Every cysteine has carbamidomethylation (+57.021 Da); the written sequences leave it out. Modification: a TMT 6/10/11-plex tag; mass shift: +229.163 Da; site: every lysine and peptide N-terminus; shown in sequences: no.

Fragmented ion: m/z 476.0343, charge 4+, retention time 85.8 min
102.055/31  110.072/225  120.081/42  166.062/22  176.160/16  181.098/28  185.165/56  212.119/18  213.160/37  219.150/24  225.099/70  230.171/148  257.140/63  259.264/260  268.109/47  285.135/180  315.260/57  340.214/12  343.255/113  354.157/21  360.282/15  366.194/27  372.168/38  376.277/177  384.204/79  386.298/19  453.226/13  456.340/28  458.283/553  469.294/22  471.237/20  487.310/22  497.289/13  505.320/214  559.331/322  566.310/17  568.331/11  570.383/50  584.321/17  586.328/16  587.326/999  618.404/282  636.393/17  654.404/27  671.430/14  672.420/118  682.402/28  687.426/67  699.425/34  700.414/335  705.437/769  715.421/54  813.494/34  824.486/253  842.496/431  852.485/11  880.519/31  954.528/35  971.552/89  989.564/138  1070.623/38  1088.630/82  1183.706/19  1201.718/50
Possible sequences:
#1 IDEIIVFHSLEK [99%]
Calculated mass: 1900.1075 Da | Error: +0.3 ppm | Explained intensity: 88% | Bonds covered: 11 of 11 | Observed mass: 1900.108 Da | Residues the ladder does not order: none
Assignments:
ion	m/z
immonium E	102.055
immonium H	110.072
immonium F	120.081
internal-IV-CO	185.165
internal-IV	213.160
internal-HS	225.099
cleaved tag	230.171
internal-FH-CO	257.140
internal-FH	285.135
a1	315.260
b1	343.255
internal-FHS-H2O	354.157
internal-FHS	372.168
y1	376.277
internal-VFH	384.204
b2	458.283
internal-VFHS	471.237
y2-H2O	487.310
internal-IVFH	497.289
y2	505.320
a3	559.331
b3	587.326
y3	618.404
a4	672.420
b4-H2O	682.402
y4-H2O	687.426
b4	700.414
y4	705.437
b5	813.494
y5-H2O	824.486
y5	842.496
y6-H2O	971.552
y6	989.564
y7-H2O	1070.623
y7	1088.630
y8-H2O	1183.706
y8	1201.718

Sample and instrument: The sample material stems from Bacillus subtilis PY79. Conditions of this sample: strain: PY79; material: mature spores; extract: high pH reversed-phase peptide fraction; fraction: 5. For digestion, trypsin was used. Acquired on Orbitrap Fusion.